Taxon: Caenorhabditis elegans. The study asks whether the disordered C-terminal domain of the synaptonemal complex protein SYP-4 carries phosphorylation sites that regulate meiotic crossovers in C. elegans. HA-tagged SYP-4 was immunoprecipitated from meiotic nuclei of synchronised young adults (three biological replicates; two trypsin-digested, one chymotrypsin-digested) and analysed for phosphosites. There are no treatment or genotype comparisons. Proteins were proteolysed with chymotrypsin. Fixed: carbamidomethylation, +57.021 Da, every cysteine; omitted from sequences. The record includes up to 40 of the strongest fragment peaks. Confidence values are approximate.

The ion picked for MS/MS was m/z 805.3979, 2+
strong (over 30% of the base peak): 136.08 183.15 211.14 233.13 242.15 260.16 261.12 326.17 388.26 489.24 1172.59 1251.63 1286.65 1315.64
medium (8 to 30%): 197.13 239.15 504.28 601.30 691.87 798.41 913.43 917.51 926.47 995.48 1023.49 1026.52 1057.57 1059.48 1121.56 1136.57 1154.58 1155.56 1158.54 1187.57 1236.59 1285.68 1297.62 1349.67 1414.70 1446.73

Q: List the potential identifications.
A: YPLDGM(+15.99)GKDTQKQL
Estimated confidence: 99%

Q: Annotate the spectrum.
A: 136.08 = imm Y; 233.13 = a2; 242.15 = y2-H2O; 260.16 = y2; 261.12 = b2; 326.17 = internal PLD; 388.26 = y3; 489.24 = b4; 917.51 = y8; 1057.57 = y10-CH4SO; 1121.56 = y10; 1158.54 = b11-CH4SO; 1172.59 = y11-CH4SO; 1236.59 = y11; 1285.68 = y12-CH4SO; 1286.65 = b12-CH4SO; 1349.67 = y12; 1414.70 = b13-CH4SO; 1446.73 = y13

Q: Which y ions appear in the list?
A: y2, y3, y8, y10, y11, y12 and y13.

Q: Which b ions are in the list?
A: b2 and b4.

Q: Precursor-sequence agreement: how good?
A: The computed m/z is 805.3982; the error is therefore -0.3 ppm.